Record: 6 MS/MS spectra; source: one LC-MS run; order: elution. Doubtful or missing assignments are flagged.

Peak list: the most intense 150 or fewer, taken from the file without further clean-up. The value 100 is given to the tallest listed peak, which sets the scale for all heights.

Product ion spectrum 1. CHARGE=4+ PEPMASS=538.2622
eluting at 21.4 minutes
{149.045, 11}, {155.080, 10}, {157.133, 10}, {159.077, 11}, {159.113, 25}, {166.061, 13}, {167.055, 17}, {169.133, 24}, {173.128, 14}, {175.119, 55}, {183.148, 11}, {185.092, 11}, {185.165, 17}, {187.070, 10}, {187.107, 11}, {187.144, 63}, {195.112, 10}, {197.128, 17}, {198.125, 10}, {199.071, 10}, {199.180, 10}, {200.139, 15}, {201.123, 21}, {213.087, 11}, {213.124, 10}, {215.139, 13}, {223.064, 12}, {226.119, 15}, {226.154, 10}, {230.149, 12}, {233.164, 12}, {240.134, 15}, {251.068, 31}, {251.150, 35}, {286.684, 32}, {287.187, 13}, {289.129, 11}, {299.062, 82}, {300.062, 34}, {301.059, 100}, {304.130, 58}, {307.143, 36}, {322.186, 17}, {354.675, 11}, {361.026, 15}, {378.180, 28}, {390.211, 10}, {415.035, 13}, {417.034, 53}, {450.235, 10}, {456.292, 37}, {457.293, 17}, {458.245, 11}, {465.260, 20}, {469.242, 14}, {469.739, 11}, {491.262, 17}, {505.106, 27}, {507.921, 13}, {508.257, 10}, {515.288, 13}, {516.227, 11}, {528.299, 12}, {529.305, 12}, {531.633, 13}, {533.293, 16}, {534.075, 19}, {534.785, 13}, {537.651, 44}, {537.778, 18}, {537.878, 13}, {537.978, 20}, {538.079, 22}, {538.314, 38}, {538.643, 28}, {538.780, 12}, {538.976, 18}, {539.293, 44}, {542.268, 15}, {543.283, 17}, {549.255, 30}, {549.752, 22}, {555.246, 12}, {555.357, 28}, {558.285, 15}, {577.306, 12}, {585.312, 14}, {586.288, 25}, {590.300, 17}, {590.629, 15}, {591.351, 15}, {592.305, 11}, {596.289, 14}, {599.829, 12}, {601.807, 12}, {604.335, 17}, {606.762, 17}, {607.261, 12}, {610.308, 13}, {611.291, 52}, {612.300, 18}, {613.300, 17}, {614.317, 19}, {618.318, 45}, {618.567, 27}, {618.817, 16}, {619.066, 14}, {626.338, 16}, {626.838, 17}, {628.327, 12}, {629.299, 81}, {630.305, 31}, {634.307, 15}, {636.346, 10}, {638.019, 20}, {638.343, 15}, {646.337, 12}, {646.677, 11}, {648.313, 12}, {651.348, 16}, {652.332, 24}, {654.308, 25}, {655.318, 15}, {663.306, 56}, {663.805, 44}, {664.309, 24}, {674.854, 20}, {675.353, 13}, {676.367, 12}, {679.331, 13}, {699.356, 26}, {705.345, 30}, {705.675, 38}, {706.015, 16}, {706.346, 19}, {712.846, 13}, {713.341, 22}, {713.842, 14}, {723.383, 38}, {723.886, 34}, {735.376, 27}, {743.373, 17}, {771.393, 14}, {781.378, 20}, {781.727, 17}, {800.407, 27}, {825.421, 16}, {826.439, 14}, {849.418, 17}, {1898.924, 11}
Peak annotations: 663.306 [b15²⁺], 175.119 [y1], 663.805 [b15²⁺ 13C], 378.180 [b5-H2O], 664.309 [b15²⁺ 13C2], 322.186 [y2], 849.418 [b18²⁺], 634.307 [y12²⁺], 226.119 [b3], 676.367 [y5], 155.080 [b2], 198.125 [a3]
Plausible peptides: {"GPAP[Oxidation]GMEPKGGAGSDFKPEFR picked at isotope +2": "20%", "GPAPGM[Oxidation]EPKGGAGSDFKPEFR picked at isotope +2": "15%"}
These differ only in where the modification sits.

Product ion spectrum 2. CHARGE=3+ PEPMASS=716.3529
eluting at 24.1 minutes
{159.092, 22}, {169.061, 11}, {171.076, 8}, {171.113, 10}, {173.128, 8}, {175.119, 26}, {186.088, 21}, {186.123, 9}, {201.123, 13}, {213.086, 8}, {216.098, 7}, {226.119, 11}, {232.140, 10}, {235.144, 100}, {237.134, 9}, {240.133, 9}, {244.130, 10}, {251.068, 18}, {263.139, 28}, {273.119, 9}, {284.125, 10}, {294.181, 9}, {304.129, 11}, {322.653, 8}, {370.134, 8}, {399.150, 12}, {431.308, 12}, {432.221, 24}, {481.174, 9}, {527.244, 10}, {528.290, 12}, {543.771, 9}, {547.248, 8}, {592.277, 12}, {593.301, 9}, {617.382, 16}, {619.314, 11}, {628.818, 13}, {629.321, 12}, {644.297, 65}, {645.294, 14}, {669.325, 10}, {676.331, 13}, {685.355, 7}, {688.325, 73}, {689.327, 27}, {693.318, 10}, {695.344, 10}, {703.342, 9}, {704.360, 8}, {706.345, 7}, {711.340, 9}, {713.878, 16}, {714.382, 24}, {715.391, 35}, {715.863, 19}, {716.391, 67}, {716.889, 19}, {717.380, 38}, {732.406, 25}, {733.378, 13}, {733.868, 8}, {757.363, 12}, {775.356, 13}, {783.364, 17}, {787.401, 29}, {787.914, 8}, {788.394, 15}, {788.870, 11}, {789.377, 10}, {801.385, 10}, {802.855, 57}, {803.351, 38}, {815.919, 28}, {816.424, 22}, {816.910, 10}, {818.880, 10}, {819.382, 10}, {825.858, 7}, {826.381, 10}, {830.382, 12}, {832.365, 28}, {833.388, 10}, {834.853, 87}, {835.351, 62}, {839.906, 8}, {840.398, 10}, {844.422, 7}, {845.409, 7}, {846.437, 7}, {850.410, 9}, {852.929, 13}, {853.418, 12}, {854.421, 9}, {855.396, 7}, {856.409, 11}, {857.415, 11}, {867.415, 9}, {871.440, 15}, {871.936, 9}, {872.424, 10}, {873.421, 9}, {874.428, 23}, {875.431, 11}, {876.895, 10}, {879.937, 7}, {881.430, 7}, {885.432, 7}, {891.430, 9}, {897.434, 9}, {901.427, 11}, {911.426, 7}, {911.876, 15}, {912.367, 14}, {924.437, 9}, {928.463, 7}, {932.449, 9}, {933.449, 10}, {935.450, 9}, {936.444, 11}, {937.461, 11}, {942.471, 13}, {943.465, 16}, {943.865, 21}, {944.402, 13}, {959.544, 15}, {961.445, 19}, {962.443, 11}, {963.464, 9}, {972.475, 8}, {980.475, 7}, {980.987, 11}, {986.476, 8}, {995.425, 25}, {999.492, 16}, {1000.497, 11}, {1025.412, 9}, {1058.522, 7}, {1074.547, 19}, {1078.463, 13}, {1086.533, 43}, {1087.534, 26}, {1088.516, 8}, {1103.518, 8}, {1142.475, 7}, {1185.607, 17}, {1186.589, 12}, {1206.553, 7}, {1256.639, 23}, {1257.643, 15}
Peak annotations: 1086.533 [y10], 787.401 [y15²⁺], 815.919 [y16²⁺], 1087.534 [y10 13C], 714.382 [y14²⁺ 13C], 1256.639 [y12], 816.424 [y16²⁺ 13C], 186.088 [b2], 961.445 [b10], 1185.607 [y11], 713.878 [y14²⁺], 943.465 [y8 13C], 999.492 [y9], 871.440 [y17-NH3²⁺], 1257.643 [y12 13C], 628.818 [y12²⁺], 944.402 [b10-NH3], 942.471 [y8], 757.363 [y6], 629.321 [y12²⁺ 13C], 528.290 [y4], 962.443 [b10 13C], 169.061 [b2-NH3], 226.119 [int VSG-H2O], 937.461 [y18²⁺], 1000.497 [y9 13C], 980.987 [y19²⁺], 244.130 [int VSG], 695.344 [b15²⁺], 933.449 [a10], 871.936 [y17-NH3²⁺ 13C], 273.119 [b3], 593.301 [y11²⁺], 294.181 [y2], 543.771 [y10²⁺], 370.134 [b4-H2O], 879.937 [y17²⁺], 928.463 [y18-H2O²⁺], 685.355 [y13²⁺]
Plausible peptides: {"ANSN[Deamidated]QGFGIAVSGGKDNPHFK picked at isotope +1": "65%", "ANSNQ[Deamidated]GFGIAVSGGKDNPHFK picked at isotope +1": "25%"}

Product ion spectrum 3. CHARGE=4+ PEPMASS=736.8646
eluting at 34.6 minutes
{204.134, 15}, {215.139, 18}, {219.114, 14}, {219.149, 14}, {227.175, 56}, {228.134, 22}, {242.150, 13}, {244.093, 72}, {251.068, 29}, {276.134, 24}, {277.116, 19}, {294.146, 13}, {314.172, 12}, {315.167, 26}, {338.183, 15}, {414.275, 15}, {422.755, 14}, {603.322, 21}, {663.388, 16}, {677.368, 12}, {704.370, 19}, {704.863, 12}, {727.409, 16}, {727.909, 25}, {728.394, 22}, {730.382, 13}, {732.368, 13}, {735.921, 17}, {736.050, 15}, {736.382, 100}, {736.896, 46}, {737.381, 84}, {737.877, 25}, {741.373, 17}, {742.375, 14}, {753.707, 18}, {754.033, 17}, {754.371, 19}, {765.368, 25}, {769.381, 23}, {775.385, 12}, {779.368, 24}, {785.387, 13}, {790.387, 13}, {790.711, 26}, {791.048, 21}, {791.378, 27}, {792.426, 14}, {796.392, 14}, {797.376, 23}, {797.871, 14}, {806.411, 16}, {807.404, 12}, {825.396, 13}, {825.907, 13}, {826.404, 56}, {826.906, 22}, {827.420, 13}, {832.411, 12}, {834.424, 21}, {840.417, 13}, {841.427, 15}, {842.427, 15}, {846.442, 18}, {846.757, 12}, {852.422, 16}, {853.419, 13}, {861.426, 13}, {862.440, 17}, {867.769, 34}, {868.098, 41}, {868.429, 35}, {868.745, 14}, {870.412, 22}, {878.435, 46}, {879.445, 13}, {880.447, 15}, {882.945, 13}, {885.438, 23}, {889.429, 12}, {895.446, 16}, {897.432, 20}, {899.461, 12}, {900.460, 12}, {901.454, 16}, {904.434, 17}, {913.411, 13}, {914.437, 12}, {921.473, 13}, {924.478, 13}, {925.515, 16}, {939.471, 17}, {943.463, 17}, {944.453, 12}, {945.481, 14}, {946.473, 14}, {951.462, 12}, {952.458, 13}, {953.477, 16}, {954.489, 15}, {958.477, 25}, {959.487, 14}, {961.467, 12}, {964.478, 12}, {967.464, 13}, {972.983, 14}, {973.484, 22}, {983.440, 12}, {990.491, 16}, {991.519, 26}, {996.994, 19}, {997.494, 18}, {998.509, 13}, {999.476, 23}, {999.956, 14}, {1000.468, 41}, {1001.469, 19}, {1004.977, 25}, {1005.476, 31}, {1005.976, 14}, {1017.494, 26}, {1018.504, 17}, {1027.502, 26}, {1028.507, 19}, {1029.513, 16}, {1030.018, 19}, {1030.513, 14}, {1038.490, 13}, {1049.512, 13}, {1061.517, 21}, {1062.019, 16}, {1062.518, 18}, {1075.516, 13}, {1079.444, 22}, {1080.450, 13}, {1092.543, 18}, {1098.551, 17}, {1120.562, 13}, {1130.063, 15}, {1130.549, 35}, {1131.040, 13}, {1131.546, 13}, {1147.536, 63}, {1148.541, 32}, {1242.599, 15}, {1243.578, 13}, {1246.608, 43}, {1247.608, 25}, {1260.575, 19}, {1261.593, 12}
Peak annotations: 244.093 [b3], 1000.468 [y7-NH3], 868.098 [y21³⁺ 13C], 868.429 [y21³⁺ 13C2], 867.769 [y21³⁺], 1005.476 [y16²⁺ 13C], 1017.494 [y7], 1004.977 [y16²⁺], 797.376 [y12²⁺], 999.476 [y7-H2O], 870.412 [y6], 973.484 [y16-CH4SO²⁺ 13C], 1061.517 [y17²⁺], 1001.469 [y7-NH3 13C], 1260.575 [y9], 704.370 [b14²⁺], 753.707 [y18³⁺], 1062.518 [y17²⁺ 13C2], 741.373 [y5], 1018.504 [y7 13C], 1062.019 [y17²⁺ 13C], 852.422 [y13-H2O²⁺], 338.183 [int HIS], 1130.063 [y18²⁺], 842.427 [b16²⁺], 742.375 [y5 13C], 797.871 [y12²⁺ 13C], 1005.976 [y16²⁺ 13C2], 796.392 [y19³⁺], 972.983 [y16-CH4SO²⁺], 861.426 [y13²⁺], 732.368 [parent-NH3⁴⁺], 952.458 [y15-H2O²⁺], 961.467 [y15²⁺], 899.461 [b17²⁺]
Plausible peptides: {"AGDVTIQHISEAKGYLNEFEQM[Oxidation]YRK picked at isotope +1": "99%"}
Modified residues: oxidation on M22; Cleavages seen: 15 of 24

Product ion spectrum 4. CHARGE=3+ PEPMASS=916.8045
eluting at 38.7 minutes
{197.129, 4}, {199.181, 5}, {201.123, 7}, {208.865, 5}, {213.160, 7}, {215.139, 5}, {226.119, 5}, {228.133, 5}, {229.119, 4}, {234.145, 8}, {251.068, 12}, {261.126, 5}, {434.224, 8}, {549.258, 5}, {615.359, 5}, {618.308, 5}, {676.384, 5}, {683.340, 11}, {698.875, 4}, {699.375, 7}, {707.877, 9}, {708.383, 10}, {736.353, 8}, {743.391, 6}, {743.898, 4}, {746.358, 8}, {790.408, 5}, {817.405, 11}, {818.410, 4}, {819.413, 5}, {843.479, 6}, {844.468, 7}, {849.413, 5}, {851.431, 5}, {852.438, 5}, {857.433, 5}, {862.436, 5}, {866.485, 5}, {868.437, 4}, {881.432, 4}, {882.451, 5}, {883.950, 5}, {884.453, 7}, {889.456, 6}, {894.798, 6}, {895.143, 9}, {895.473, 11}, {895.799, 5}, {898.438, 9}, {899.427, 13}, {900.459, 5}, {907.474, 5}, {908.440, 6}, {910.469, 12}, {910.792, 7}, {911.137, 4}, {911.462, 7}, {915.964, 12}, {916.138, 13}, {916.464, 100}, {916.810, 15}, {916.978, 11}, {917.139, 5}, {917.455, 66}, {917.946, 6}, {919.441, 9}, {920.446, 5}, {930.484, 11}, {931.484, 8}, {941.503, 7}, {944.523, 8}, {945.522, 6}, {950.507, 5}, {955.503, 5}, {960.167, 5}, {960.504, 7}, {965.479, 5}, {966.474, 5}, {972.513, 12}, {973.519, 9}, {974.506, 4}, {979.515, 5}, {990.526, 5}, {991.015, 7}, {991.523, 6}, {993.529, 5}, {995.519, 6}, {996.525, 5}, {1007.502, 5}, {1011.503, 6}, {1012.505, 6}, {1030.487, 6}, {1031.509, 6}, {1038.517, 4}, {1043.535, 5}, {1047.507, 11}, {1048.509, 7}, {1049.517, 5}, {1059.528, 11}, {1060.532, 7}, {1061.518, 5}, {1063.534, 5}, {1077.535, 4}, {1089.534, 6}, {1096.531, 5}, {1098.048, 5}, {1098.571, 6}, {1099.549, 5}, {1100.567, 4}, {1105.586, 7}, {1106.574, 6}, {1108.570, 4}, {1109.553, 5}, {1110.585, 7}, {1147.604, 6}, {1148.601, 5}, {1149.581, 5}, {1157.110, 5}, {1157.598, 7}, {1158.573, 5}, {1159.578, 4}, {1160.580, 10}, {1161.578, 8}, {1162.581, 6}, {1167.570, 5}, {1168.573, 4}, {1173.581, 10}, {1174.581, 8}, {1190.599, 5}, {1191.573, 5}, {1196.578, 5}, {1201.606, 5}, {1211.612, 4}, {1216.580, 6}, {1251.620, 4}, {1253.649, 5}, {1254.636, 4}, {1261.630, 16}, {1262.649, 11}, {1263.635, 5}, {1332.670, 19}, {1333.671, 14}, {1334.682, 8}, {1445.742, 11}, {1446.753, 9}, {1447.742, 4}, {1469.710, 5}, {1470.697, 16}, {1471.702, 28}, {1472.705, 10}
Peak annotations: 916.464 [parent³⁺ 13C], 1332.670 [y12], 1261.630 [y11], 1333.671 [y12 13C], 916.138 [parent³⁺], 910.469 [parent-NH3³⁺], 1047.507 [y9], 930.484 [b8], 817.405 [b7], 1445.742 [y13], 1059.528 [b9], 1173.581 [b10], 1160.580 [y10], 708.383 [b12²⁺ 13C], 1446.753 [y13 13C], 707.877 [b12²⁺], 919.441 [y8], 234.145 [y2], 1161.578 [y10 13C], 931.484 [b8 13C], 1334.682 [y12 13C2], 746.358 [b6], 434.224 [y4], 1174.581 [b10 13C], 1060.532 [b9 13C], 1048.509 [y9 13C], 1105.586 [y20-H2O²⁺], 699.375 [b12-NH3²⁺], 1030.487 [y9-NH3], 743.391 [b13²⁺], 1162.581 [y10 13C2], 790.408 [y7], 920.446 [y8 13C], 866.485 [b8-CH4SO], 819.413 [b7 13C2], 1049.517 [y9 13C2], 900.459 [y16-NH3²⁺], 549.258 [y5], 618.308 [b5], 1157.110 [b20²⁺], 818.410 [b7 13C], 698.875 [b12-H2O²⁺], 743.898 [b13²⁺ 13C]
Plausible peptides: {"NRM[Oxidation]TVQALENKLATLQEQLDAESK picked at isotope +2": "98%"}
Modified residues: oxidation on M3; Cleavages seen: 16 of 23

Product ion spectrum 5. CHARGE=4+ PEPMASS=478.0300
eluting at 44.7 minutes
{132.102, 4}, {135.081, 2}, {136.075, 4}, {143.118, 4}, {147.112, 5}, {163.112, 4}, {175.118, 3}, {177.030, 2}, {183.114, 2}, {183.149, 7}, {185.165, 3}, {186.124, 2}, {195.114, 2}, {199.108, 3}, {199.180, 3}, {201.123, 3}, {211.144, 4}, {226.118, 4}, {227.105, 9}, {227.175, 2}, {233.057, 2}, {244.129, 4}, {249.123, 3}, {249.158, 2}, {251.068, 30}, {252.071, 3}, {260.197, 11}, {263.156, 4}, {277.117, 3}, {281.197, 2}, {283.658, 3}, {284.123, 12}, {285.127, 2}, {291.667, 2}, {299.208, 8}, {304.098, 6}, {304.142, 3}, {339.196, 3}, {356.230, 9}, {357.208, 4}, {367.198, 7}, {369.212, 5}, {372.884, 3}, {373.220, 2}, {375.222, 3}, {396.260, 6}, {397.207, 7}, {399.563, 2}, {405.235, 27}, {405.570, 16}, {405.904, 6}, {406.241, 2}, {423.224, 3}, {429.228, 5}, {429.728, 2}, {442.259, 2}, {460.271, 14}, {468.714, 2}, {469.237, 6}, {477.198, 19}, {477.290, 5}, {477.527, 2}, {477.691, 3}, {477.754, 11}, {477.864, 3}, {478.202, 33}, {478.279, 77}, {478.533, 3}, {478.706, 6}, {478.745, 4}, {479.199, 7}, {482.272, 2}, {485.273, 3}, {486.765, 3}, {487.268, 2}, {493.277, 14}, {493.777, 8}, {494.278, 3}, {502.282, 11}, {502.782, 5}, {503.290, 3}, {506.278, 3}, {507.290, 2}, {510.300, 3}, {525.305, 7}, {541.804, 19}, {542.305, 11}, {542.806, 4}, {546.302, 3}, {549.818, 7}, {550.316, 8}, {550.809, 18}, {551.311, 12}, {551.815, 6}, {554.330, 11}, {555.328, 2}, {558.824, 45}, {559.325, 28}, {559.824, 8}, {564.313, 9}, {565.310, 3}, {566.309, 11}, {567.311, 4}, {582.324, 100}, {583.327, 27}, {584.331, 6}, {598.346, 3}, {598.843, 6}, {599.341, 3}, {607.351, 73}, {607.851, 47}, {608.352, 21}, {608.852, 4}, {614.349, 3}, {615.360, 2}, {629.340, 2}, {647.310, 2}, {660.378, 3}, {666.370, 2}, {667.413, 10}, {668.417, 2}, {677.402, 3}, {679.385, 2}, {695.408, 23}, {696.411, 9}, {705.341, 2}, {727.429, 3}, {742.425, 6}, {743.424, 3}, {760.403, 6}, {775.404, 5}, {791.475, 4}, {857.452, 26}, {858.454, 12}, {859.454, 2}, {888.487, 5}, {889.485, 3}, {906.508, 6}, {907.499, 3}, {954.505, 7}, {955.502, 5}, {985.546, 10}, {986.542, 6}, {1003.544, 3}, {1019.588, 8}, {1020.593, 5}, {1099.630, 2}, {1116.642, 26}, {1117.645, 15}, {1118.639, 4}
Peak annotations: none
Plausible peptides: unknown

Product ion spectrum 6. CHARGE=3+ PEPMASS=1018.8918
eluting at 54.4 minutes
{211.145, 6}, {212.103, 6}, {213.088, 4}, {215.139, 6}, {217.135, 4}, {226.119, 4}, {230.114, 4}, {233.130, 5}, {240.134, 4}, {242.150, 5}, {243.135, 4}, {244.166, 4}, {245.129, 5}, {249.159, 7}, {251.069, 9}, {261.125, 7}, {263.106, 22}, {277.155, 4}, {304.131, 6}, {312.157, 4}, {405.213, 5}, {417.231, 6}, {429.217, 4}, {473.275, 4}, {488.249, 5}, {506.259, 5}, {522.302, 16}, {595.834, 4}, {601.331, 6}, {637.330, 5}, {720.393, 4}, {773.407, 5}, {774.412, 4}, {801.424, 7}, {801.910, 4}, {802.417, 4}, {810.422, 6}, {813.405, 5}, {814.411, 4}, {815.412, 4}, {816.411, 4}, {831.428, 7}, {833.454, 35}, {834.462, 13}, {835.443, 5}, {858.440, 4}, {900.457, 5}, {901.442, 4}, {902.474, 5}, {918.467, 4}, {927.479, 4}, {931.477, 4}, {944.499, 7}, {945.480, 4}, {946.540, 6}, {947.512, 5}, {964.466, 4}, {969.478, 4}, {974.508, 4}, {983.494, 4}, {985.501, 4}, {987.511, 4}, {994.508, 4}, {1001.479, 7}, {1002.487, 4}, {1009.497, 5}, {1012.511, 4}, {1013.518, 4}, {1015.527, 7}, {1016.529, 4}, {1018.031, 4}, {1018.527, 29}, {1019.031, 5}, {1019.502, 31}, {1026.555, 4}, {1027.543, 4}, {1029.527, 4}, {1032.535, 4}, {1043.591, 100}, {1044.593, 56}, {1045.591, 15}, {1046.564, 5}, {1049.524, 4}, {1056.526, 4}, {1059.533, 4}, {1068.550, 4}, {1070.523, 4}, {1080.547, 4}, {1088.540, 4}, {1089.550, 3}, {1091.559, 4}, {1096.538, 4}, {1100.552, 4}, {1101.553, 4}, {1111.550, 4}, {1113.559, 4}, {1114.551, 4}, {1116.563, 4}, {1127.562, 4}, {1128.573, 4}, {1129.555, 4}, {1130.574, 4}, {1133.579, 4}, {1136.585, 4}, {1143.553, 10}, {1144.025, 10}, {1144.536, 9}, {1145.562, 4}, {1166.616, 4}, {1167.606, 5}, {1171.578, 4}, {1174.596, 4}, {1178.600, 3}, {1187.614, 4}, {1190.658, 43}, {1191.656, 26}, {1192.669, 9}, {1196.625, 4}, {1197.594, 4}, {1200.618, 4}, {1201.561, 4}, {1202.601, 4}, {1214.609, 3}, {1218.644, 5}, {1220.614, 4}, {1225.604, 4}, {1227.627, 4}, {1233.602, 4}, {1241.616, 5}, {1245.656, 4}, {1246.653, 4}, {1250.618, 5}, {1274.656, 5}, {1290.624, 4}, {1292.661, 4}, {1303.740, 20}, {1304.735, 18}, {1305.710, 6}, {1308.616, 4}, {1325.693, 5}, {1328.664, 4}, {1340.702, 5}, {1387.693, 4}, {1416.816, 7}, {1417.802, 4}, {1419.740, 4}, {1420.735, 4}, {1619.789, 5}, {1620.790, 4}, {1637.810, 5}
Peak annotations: 1043.591 [y9], 1044.593 [y9 13C], 1190.658 [y10], 833.454 [y7], 1191.656 [y10 13C], 1303.740 [y11], 1304.735 [y11 13C], 522.302 [y4], 1045.591 [y9 13C2], 834.462 [y7 13C], 1192.669 [y10 13C2], 1416.816 [y12], 249.159 [a2], 810.422 [b15-H2O²⁺], 215.139 [int TL], 212.103 [int QT-H2O], 946.540 [y8], 601.331 [b5-H2O], 211.145 [int PL], 417.231 [y7²⁺], 488.249 [b4-H2O], 405.213 [b3], 506.259 [b4], 242.150 [int LQ], 637.330 [y5], 245.129 [y2-NH3], 595.834 [y10²⁺], 277.155 [b2], 720.393 [b6], 312.157 [int PVD], 230.114 [int QT], 1026.555 [y9-NH3]
Plausible peptides: {"YLQTLTSISAEKNSTIIFPLPVDFLSR picked at isotope +1": "70%", "YLQTLTSISAEKN[Deamidated]STIIFPLPVDFLSR": "20%"}
A deamidated peptide is hard to tell from a heavier isotope of the unmodified one.

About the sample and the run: Sample: Pocillopora acuta. Sample details: material: whole larvae (pool of 10); time: planula larva. Digestion: trypsin. Fragmentation: HCD; instrument: Q Exactive HF.